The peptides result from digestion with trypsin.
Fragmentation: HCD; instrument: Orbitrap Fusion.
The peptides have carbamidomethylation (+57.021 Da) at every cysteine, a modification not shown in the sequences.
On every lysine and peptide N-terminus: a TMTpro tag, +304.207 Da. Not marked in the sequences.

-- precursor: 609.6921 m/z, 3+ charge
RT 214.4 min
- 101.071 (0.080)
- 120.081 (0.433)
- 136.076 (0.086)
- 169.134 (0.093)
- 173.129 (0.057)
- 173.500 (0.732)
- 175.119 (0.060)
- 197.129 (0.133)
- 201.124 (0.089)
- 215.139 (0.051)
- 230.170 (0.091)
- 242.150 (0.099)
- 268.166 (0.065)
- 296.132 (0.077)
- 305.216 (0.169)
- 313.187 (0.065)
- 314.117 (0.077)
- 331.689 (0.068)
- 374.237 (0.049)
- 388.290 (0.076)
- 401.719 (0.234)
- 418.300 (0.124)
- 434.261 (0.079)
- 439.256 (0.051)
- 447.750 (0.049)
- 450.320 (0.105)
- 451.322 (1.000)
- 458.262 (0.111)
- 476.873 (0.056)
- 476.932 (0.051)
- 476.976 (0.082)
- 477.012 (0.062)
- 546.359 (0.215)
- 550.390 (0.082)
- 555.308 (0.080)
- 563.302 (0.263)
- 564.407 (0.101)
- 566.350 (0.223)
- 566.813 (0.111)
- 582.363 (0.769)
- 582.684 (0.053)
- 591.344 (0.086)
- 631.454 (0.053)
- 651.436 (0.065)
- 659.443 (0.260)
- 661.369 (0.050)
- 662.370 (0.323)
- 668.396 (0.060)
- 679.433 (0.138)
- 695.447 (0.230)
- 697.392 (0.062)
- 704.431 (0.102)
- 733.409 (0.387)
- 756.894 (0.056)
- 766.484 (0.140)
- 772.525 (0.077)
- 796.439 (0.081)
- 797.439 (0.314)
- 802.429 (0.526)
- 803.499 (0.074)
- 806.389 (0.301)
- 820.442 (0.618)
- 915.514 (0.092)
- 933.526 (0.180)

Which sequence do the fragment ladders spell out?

A precursor at m/z 609.6921 with charge 3+ means a neutral mass of 1826.054 Da.

Here is the y series, read from the C-terminus and starting from water plus a proton (19.018):
y1 451.322: +432.304 = K(+304.21)
y2 582.363: +131.041 = M
y3 695.447: +113.084 = L/I
y4 766.484: +71.037 = A
Going from the last y ion to the whole peptide (MH+): 1060.58 = a stretch of undetermined residues

b ladder as read from the N-terminus, with a proton (1.007) as the base:
b1 434.261: +433.254 = E with the terminal +304.21
b2 563.302: +129.041 = E
b3 662.370: +99.068 = V
b4 733.409: +71.039 = A
b5 820.442: +87.033 = S
b6 933.526: +113.084 = L/I

Given the precursor mass, the b ion at 933.526 and the y ion at 766.484 break bonds that are 128.06 apart: Q

Match: EEVASLQAIMK, calculated mass 1826.047 Da. Caveat: nothing in these steps tells L from I.

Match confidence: confident
Labelled peaks: y1 = 451.322; y2 = 582.363; y3 = 695.447; y4 = 766.484; b1 = 434.261; b2 = 563.302; b3 = 662.370; b4 = 733.409; b5 = 820.442; b6 = 933.526; b5-H2O = 802.429; b6-H2O = 915.514; internal-SL-CO = 173.129; internal-SL = 201.124; internal-LQ = 242.150; internal-LQA = 313.187; imm. Q = 101.071; tag ion = 305.216